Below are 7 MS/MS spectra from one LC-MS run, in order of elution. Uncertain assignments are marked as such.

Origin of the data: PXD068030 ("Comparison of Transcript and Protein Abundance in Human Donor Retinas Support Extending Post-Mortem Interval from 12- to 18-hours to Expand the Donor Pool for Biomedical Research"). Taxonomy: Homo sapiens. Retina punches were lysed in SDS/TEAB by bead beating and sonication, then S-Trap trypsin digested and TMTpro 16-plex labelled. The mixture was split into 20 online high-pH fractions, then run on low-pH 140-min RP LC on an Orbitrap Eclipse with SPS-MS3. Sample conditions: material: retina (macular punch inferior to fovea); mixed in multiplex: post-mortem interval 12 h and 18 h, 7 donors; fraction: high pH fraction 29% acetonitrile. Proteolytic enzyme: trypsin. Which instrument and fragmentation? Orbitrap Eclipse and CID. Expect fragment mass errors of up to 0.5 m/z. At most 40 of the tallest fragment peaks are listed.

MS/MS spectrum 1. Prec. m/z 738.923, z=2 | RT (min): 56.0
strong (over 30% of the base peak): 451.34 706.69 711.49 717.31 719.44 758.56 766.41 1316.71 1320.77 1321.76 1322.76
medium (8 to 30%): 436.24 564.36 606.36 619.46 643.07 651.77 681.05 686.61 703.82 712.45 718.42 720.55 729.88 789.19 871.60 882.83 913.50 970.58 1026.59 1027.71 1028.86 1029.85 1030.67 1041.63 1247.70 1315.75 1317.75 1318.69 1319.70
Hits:
- [TMTpro]-MAGSDFIK[TMTpro] [firm]
Molecular formula: C54[13C]14H111N11[15N]4O18S
Calculated monoisotopic mass: 1475.8303 Da
Share of listed intensity explained: 27%
Bond coverage: 4 of 7
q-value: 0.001
Observed mass: 1475.831 Da
Labelled peaks:
| m/z | ion |
|---|---|
| 451.34 | y1 |
| 711.49 | y3 |
| 970.58 | y6 |
| 1041.63 | y7 |
| 436.24 | b1 |
| 766.41 | b5 |
| 1026.59 | b7 |
| 564.36 | b3 or y2 |
| 913.50 | b6 or y5 |
| 729.88 | parent-H2O++ |
| 712.45 | y3 isotope |
| 1027.71 | b7 isotope |

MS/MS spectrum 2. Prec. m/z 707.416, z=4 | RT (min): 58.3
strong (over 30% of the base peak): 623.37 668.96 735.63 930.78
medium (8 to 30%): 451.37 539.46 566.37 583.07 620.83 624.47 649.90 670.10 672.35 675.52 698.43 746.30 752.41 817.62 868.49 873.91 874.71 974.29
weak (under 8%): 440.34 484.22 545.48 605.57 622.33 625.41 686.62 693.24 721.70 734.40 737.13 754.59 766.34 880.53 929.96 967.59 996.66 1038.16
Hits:
- [TMTpro]-QVGN[Deamidated]VTK[TMTpro]PTVIISQEGDK[TMTpro] [tentative]
- [TMTpro]-Q[Deamidated]VGNVTK[TMTpro]PTVIISQEGDK[TMTpro] [tentative]
Observed mass: 2825.635 Da
Labelled peaks (top candidate):
| m/z | ion |
|---|---|
| 451.37 | y1 |
| 566.37 | y2 |
| 623.37 | y3 |
| 752.41 | y4 |
| 880.53 | y5 |
| 967.59 | y6 |
| 484.22 | y6++ |
| 746.30 | y11++ |
| 675.52 | y13+++ |
| 668.96 | b7++ |
| 817.62 | b10++ |
| 873.91 | b11++ |
| 930.78 | b12++ |
| 974.29 | b13++ |
| 1038.16 | b14++ |
| 734.40 | y4-H2O |
| 624.47 | y3 isotope |

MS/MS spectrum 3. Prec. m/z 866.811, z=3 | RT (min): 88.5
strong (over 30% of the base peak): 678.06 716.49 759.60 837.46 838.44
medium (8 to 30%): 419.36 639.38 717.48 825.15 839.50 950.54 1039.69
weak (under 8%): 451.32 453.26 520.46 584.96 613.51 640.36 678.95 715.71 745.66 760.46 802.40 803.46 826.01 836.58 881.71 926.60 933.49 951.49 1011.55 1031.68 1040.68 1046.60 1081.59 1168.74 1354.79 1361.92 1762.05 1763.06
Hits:
- [TMTpro]-AIGAVPLIQ[Deamidated]GEYMIPC[Carbamidomethyl]EK[TMTpro] [firm]
Molecular formula: C105[13C]14H194N22[15N]4O33S2
Calculated monoisotopic mass: 2597.4094 Da
Share of listed intensity explained: 84%
Bond coverage: 10 of 17
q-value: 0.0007
Observed mass: 2597.411 Da
Labelled peaks:
| m/z | ion |
|---|---|
| 451.32 | y1 |
| 837.46 | y4 |
| 419.36 | y4++ |
| 950.54 | y5 |
| 1081.59 | y6 |
| 716.49 | b5 |
| 926.60 | b7 |
| 1039.69 | b8 |
| 1168.74 | b9 |
| 584.96 | b9++ |
| 613.51 | b10++ |
| 1354.79 | b11 |
| 678.06 | b11++ |
| 759.60 | b12++ |
| 825.15 | b13++ |
| 1762.05 | b14 |
| 881.71 | b14++ |
| 1046.60 | y16-H2O++ |
| 717.48 | b5 isotope |
| 838.44 | y4 isotope |
| 951.49 | y5 isotope |
| 1040.68 | b8 isotope |
| 1763.06 | b14 isotope |

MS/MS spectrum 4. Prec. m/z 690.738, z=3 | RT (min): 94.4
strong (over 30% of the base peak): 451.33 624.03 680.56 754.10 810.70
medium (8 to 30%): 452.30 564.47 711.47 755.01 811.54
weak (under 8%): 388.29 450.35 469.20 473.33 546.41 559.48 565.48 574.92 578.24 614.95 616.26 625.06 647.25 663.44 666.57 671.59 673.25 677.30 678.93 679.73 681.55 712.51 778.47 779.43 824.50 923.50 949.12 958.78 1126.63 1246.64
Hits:
- [TMTpro]-GISDTPLEEIFLK[TMTpro] [firm]
Molecular formula: C83[13C]14H158N16[15N]4O28
Calculated monoisotopic mass: 2069.1906 Da
Share of listed intensity explained: 82%
Bond coverage: 6 of 12
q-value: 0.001
Observed mass: 2069.192 Da
Labelled peaks:
| m/z | ion |
|---|---|
| 451.33 | y1 |
| 564.47 | y2 |
| 711.47 | y3 |
| 778.47 | b5 |
| 559.48 | b8++ |
| 1246.64 | b9 |
| 624.03 | b9++ |
| 680.56 | b10++ |
| 754.10 | b11++ |
| 810.70 | b12++ |
| 546.41 | y2-H2O |
| 614.95 | b9-H2O++ |
| 671.59 | b10-H2O++ |
| 452.30 | y1 isotope |
| 565.48 | y2 isotope |
| 712.51 | y3 isotope |
| 779.43 | b5 isotope |

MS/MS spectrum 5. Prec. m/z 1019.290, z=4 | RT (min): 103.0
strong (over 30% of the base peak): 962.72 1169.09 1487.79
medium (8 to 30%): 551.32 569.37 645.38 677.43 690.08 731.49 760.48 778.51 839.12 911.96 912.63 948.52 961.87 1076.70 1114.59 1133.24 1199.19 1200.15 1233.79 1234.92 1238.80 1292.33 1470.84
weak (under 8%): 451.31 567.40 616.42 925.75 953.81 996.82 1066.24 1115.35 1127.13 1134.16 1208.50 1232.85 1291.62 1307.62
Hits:
- [TMTpro]-C[Carbamidomethyl]VMGITAVEILNAC[Carbamidomethyl]DEAVPAAVDSLSHPAVNLK[TMTpro] at M+1 [good]
Molecular formula: C164[13C]14H296N42[15N]4O55S3
Calculated monoisotopic mass: 4072.1292 Da
Share of listed intensity explained: 24%
Bond coverage: 7 of 32
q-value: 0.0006
Observed mass: 4073.131 Da (M+1 peak)
Labelled peaks:
| m/z | ion |
|---|---|
| 451.31 | y1 |
| 911.96 | y15++ |
| 961.87 | y16++ |
| 1199.19 | y20++ |
| 1291.62 | y22++ |
| 1127.13 | y30+++ |
| 690.08 | b10++ |
| 839.12 | b13++ |
| 1076.70 | b17++ |
| 760.48 | y4-NH3 |
| 677.43 | b3-H2O |
| 948.52 | b6-H2O |

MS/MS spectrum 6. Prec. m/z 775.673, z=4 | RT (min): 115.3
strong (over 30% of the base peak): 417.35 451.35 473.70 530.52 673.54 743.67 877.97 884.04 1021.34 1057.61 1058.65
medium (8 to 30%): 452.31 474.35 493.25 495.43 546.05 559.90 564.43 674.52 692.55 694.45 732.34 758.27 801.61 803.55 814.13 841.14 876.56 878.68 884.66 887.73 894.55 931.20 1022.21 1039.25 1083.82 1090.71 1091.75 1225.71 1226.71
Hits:
- [TMTpro]-TVEEIIENLQQDGSSFALEQLK[TMTpro] [good]
Molecular formula: C124[13C]14H225N29[15N]4O46
Calculated monoisotopic mass: 3098.6633 Da
Share of listed intensity explained: 37%
Bond coverage: 10 of 21
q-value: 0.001
Observed mass: 3098.663 Da
Labelled peaks:
| m/z | ion |
|---|---|
| 451.35 | y1 |
| 564.43 | y2 |
| 692.55 | y3 |
| 814.13 | y12++ |
| 877.97 | y13++ |
| 876.56 | b5 |
| 673.54 | b9++ |
| 801.61 | b11++ |
| 887.73 | b13++ |
| 931.20 | b14++ |
| 1083.82 | b17++ |
| 803.55 | y4-H2O |
| 1039.25 | b16-H2O++ |
| 1090.71 | a7 |
| 452.31 | y1 isotope |

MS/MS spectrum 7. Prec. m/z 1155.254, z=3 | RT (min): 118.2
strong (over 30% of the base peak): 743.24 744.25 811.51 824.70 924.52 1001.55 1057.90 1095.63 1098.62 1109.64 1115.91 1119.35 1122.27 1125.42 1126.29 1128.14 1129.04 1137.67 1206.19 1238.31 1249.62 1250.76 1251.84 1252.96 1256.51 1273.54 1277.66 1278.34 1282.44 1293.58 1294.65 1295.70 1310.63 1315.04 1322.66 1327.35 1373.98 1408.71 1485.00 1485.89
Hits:
- [TMTpro]-QVVIALTGGELVYFEMDPSGQLNEYTER at M+1 [good]
Molecular formula: C148[13C]7H241N35[15N]2O50S
Calculated monoisotopic mass: 3461.7349 Da
Share of listed intensity explained: 19%
Bond coverage: 7 of 27
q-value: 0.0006
Observed mass: 3462.740 Da (M+1 peak)
Labelled peaks:
| m/z | ion |
|---|---|
| 811.51 | y6 |
| 924.52 | y7 |
| 1109.64 | y9 |
| 1293.58 | y11 |
| 1408.71 | y12 |
| 1485.00 | b12 |
| 1206.19 | b20++ |
| 1485.89 | b12 isotope |